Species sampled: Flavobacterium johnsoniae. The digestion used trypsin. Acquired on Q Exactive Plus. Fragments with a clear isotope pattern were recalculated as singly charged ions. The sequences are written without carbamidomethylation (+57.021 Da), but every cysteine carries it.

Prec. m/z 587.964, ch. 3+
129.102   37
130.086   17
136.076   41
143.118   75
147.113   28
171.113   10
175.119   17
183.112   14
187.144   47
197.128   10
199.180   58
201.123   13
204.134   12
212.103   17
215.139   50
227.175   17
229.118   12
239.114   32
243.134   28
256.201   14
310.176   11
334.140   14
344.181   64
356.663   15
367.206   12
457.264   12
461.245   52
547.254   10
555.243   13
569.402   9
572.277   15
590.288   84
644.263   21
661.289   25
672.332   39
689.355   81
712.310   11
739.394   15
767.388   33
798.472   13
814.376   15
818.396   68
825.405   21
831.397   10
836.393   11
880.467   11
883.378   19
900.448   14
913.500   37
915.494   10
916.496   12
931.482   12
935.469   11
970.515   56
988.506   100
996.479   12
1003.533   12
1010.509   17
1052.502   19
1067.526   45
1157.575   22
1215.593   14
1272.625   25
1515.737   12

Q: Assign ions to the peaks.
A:
ion	m/z
y1	175.119
y4	461.245
y5	590.288
y6	689.355
y7	818.396
y8	931.482
y9	988.506
b3	334.140
b5	547.254
b6	661.289
b8	831.397
y5-H2O	572.277
y6-NH3	672.332
b6-NH3	644.263
b8-NH3	814.376

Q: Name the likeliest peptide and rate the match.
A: FADVNNIGLEVETNAR
Estimated confidence: 0.99